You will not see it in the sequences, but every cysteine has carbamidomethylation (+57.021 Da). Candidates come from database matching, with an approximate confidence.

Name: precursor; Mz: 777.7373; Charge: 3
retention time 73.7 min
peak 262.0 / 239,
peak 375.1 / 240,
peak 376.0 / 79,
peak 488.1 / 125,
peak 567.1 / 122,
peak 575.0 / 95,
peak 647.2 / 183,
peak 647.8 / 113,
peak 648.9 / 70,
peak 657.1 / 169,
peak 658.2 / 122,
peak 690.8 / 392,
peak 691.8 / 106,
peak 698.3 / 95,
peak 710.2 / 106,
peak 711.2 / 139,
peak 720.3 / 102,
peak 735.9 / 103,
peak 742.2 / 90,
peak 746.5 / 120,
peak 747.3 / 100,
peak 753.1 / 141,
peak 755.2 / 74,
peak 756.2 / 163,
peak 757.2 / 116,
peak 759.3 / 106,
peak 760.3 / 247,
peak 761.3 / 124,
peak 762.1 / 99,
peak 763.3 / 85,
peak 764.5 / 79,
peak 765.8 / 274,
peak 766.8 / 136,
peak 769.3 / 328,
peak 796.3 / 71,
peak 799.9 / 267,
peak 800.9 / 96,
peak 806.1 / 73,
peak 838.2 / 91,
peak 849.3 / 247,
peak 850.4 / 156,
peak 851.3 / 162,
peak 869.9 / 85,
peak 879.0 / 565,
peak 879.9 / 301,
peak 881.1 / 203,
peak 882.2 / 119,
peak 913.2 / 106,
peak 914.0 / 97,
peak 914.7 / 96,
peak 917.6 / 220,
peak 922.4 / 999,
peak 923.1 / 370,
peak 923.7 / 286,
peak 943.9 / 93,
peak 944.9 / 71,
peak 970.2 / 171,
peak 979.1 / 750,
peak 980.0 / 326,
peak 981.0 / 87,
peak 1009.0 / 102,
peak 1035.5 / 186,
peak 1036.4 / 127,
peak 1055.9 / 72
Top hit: FNIISGTSMSCPHVSGLAALLR - high
Error: +1.1 ppm | Bonds covered: 5 of 21 | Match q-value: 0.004 | Measured neutral mass: 2330.190 Da | Order not fixed by the main ion series: F1-N2, G6-T7, S8-R22
What each peak is: 262.0 [b2], 375.1 [b3], 376.0 [b3 isotope], 488.1 [b4], 690.8 [y13(2+) or y20(3+)], 799.9 [y15(2+)], 879.0 [y17(2+)], 922.4 [y18(2+)], 979.1 [y19(2+)], 1035.5 [y20(2+)]

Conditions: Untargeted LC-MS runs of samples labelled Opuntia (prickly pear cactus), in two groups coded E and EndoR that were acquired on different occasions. Cleaved with trypsin. The data were collected using CID fragmentation. Low-resolution MS/MS; allow 0.5 m/z on fragment masses.